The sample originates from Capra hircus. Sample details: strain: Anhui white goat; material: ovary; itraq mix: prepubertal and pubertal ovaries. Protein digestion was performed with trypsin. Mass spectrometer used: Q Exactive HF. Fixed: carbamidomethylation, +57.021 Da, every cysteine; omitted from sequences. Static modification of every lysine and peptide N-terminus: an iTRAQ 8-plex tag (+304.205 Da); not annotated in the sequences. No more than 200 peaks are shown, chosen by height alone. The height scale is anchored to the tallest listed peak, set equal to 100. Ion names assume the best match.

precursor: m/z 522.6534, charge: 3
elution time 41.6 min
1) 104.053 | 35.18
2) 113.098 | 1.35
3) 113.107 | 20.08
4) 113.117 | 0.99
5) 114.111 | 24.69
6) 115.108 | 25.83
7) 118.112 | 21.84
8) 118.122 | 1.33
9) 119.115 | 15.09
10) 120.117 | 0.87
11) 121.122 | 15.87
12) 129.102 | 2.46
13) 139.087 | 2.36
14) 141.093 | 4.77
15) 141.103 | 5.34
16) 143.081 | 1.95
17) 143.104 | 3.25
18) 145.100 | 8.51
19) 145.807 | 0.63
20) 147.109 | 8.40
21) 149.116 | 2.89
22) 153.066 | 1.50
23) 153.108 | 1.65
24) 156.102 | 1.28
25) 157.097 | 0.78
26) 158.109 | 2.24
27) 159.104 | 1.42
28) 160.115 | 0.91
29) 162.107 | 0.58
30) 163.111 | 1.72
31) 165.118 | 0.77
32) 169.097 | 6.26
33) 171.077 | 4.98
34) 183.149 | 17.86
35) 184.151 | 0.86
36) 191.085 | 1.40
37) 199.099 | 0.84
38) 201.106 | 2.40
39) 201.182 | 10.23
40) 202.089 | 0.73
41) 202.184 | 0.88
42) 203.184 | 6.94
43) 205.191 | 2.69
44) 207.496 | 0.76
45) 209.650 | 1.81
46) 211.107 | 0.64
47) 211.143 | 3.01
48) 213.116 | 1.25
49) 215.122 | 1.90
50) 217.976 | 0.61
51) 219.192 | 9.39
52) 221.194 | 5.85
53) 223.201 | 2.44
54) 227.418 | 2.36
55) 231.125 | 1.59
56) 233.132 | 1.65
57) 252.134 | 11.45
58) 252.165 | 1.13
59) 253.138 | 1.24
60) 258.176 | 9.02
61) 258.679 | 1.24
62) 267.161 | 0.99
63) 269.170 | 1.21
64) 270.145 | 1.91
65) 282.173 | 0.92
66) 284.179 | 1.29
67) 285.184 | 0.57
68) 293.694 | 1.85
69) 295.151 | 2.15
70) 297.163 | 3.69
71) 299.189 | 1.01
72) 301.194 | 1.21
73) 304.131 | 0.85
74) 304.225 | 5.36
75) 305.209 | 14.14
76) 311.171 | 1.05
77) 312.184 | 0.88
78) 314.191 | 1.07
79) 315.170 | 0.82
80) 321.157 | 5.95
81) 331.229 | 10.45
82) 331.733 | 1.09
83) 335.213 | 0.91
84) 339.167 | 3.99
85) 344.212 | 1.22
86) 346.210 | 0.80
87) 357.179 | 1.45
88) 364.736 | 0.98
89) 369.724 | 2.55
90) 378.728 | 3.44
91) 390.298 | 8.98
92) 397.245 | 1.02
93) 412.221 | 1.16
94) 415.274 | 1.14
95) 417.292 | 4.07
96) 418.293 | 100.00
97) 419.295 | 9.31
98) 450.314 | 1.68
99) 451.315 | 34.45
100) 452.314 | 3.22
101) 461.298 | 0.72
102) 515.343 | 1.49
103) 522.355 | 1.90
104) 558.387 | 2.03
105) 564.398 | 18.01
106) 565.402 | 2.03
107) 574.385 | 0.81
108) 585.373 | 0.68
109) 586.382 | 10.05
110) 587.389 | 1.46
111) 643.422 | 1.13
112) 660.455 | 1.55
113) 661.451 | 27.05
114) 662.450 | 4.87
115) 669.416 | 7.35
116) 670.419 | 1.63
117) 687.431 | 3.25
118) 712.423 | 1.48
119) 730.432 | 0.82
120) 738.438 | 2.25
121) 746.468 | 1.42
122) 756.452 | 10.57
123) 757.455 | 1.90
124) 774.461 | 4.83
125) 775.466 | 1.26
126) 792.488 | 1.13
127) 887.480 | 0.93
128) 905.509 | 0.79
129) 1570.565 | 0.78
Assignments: y1+ +K 451.315; y2+ +L 564.398; y3+ +P 661.451; y3++ 331.229; y4+ +M 792.488; b1+ +L 418.293; b2+ +P 515.343; b3+ +A 586.382; b4+ +T 687.431; b5+ +S 774.461; b6+ +M 905.509; b4-H2O+ 669.416; b5-H2O+ 756.452; b6-H2O+ 887.480; a1+ 390.298; a3+ 558.387; a5+ 746.468; PA-CO internal 141.103; PA internal 169.097; PL-CO internal 183.149; PL internal 211.143; PAT-H2O internal 252.134; PAT internal 270.145; imm M 104.053; tag ion 305.209; reporter ion 113.107; reporter ion 113.117; reporter ion 114.111; reporter ion 115.108; reporter ion 118.112; reporter ion 118.122; reporter ion 119.115; reporter ion 120.117; reporter ion 121.122; PL-CO internal isotope 184.151; PAT-H2O internal isotope 253.138; y3++ isotope 331.733; b1+ isotope 419.295; y1+ isotope 452.314; y2+ isotope 565.402; b3+ isotope 587.389; y3+ isotope 662.450; b4-H2O+ isotope 670.419; b5-H2O+ isotope 757.455; b5+ isotope 775.466
Putative peptide: LPATSMPLK
Posterior probability: 99%
Modified residues: only the fixed ones
Molecular formula: C57[13C]14H124N16[15N]2O18S
Calculated monoisotopic mass: 1564.9472 Da
Error: -5.6 ppm
Intensity explained: 72%
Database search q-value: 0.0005
Measured neutral mass: 1564.938 Da